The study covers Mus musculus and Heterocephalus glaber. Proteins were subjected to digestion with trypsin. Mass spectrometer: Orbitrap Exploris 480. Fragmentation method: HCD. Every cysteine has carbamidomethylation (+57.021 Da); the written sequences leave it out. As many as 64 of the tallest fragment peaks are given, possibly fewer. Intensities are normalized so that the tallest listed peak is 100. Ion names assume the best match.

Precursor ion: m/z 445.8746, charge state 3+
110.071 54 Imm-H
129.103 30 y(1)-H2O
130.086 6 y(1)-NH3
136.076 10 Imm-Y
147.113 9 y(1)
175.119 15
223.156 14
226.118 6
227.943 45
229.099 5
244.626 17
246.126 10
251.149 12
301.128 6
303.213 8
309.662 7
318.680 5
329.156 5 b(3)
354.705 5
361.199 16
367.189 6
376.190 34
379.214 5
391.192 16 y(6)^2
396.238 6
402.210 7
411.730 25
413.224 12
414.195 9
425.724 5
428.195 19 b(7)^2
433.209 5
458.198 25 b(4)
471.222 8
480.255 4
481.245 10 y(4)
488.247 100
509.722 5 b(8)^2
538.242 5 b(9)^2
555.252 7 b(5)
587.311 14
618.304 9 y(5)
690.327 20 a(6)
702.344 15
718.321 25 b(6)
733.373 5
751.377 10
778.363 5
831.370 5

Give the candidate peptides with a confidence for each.
GRDEPYHYGNK
Confidence in the match: 0.99
Likely also present: HIQKEDVPSER (3+), giving y(1) 175.119, b(3) 379.214, y(4) 488.247, y(6) 702.344, b(6) 751.377